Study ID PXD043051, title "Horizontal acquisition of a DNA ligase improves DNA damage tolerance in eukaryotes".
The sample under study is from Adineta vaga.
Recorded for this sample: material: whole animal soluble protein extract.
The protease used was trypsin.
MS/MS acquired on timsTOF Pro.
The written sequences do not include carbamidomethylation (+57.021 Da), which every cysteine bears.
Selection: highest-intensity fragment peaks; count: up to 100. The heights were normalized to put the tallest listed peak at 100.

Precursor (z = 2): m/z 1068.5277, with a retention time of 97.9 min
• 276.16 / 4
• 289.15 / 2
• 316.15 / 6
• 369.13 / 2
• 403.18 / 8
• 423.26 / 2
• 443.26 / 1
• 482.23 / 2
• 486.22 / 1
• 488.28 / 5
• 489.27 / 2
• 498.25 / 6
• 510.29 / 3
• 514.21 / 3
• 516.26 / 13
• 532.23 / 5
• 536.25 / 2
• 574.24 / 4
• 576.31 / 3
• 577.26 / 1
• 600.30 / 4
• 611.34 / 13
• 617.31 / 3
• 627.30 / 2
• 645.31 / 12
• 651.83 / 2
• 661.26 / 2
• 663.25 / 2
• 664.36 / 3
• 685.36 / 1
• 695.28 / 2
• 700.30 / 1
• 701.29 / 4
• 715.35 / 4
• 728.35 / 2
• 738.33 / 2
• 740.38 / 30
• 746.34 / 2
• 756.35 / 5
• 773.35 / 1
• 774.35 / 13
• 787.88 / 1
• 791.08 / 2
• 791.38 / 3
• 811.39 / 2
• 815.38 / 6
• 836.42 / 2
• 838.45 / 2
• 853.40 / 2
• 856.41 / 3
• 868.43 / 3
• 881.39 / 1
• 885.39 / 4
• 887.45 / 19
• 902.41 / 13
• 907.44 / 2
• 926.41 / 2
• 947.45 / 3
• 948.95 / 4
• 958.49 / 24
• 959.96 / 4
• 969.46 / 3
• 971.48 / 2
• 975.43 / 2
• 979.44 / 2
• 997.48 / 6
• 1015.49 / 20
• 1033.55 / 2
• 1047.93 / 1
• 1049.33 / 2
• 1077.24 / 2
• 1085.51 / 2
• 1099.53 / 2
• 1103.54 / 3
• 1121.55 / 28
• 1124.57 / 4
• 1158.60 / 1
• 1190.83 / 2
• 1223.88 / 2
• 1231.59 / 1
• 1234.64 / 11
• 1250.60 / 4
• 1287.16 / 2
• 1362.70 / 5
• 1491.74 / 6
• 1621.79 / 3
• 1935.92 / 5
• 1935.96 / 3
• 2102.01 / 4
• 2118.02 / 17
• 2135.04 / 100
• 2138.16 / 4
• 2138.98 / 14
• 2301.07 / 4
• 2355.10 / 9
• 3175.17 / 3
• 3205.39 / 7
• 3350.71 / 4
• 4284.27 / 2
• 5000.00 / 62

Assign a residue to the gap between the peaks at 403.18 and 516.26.
A residue mass of 113.08, that of leucine or isoleucine (L/I), matches the observed gap of 113.08.

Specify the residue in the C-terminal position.
K, lysine.

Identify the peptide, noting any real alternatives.
SLSDIEEQIYAFETSYLK
Confidence: near certain

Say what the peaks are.
  423.26 y_3
  510.29 y_4
  611.34 y_5
  740.38 y_6
  887.45 y_7
  958.49 y_8
  1121.55 y_9
  1234.64 y_10
  1362.70 y_11
  1491.74 y_12
  1935.92 y_16
  403.18 b_4
  516.26 b_5
  645.31 b_6
  774.35 b_7
  902.41 b_8
  1015.49 b_9
  1103.54 y_9-H2O
  959.96 y_16-NH3^2
  498.25 b_5-H2O
  627.30 b_6-H2O
  756.35 b_7-H2O
  885.39 b_8-NH3
  997.48 b_9-H2O
  1231.59 b_11-H2O
  316.15 internal LSD

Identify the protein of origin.
Chromatin modification-related protein MEAF6 (EDS130_LOCUS11899, A0A814CHF7, Adineta ricciae), residues 74 to 91; it is shared, with other genes numbering 7.